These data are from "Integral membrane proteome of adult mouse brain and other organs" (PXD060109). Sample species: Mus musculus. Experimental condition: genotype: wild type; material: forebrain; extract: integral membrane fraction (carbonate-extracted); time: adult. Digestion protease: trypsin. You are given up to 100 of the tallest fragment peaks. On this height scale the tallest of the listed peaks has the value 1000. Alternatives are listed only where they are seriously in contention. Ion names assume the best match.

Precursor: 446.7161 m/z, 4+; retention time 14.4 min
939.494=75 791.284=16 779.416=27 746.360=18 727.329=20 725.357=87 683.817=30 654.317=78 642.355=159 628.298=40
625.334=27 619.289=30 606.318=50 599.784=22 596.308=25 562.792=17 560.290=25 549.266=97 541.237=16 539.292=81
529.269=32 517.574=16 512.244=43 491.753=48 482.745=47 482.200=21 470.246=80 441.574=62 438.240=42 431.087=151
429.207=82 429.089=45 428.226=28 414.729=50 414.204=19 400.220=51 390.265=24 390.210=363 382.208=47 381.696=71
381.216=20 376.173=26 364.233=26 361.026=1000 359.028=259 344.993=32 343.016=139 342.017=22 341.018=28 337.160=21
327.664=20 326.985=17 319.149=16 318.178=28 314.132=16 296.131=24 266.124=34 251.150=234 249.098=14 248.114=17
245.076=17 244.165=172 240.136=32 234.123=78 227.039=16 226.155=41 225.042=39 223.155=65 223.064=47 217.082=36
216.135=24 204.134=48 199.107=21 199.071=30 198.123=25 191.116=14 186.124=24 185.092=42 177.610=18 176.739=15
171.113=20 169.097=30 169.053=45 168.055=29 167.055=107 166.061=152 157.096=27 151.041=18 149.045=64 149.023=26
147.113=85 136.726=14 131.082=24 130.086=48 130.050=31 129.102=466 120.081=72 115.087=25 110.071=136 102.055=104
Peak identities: 147.113 [y1] | 244.165 [y2] | 191.116 [y3²⁺] | 539.292 [y5] | 654.317 [y6] | 327.664 [y6²⁺] | 725.357 [y7] | 491.753 [y9²⁺] | 549.266 [y10²⁺] | 599.784 [y11²⁺] | 628.298 [y12²⁺] | 216.135 [b2] | 157.096 [b3²⁺] | 400.220 [b4] | 529.269 [b5] | 129.102 [y1-H2O] | 130.086 [y1-NH3] | 226.155 [y2-H2O] | 319.149 [y6-NH3²⁺] | 482.745 [y9-H2O²⁺] | 619.289 [y12-H2O²⁺] | 683.817 [y13-H2O²⁺] | 727.329 [y14-H2O²⁺] | 198.123 [b2-H2O] | 199.107 [b2-NH3] | 382.208 [b4-H2O] | 512.244 [b5-NH3] | 314.132 [internal-PSE] | 102.055 [immonium E] | 110.071 [immonium H]
Best candidate: KSPSEGTDEKAN(deam)GTHPK (secure, 99%)
Modified residues: deamidation on N12
Calculated monoisotopic mass: 1782.8384 Da
Precursor mass error: -1.7 ppm
Organism: Mus musculus
Observed mass: 1782.835 Da
Order taken from the database: K1-S2, E9-K10, G13-T14